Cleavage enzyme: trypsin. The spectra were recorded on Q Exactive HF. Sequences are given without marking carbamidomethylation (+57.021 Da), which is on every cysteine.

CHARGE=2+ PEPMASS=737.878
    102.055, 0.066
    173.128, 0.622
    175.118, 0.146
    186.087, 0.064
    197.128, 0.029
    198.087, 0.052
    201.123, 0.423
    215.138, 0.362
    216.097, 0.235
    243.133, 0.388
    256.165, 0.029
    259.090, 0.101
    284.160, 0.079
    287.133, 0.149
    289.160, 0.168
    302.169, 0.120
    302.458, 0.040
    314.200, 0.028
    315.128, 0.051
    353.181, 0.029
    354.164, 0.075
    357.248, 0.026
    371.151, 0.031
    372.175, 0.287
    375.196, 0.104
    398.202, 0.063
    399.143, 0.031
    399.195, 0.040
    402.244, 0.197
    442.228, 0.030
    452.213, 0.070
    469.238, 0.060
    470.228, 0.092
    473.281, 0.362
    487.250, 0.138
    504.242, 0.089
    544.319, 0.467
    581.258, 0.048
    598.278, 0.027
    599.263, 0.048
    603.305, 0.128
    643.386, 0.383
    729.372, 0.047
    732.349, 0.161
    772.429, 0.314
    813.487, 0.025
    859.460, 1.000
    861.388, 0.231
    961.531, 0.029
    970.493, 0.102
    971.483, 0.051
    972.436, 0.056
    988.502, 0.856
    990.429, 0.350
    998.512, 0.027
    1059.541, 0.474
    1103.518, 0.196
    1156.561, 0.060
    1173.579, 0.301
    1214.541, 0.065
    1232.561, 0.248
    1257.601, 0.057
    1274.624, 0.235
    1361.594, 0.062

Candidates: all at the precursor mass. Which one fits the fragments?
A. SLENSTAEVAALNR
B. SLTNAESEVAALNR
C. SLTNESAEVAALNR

B - SLTNAESEVAALNR.

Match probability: 99%
Fragment assignments:
mz,ion
102.055,immonium E
173.128,a2
175.118,y1
186.087,internal NA
197.128,internal LT-H2O
198.087,internal TN-H2O
201.123,b2
215.138,internal LT
216.097,internal TN
256.165,internal AAL
284.160,b3-H2O
287.133,internal TNA
289.160,y2
302.169,b3
315.128,internal NAE
398.202,b4-H2O
402.244,y3
469.238,b5-H2O
473.281,y4
487.250,b5
544.319,y5
598.278,b6-H2O
599.263,b6-NH3
643.386,y6
772.429,y7
859.460,y8
970.493,y9-H2O
971.483,y9-NH3
988.502,y9
1059.541,y10
1156.561,y11-NH3
1173.579,y11
1257.601,y12-NH3
1274.624,y12
Another precursor seems to contribute: IEELEEEVEAER/2 at m/z 737.85, with b2 243.133, b3 372.175, y3 375.196, y4 504.242, y5 603.305, y6 732.349, y7 861.388, y8 990.429, y9 1103.518, y10 1232.561, y11 1361.594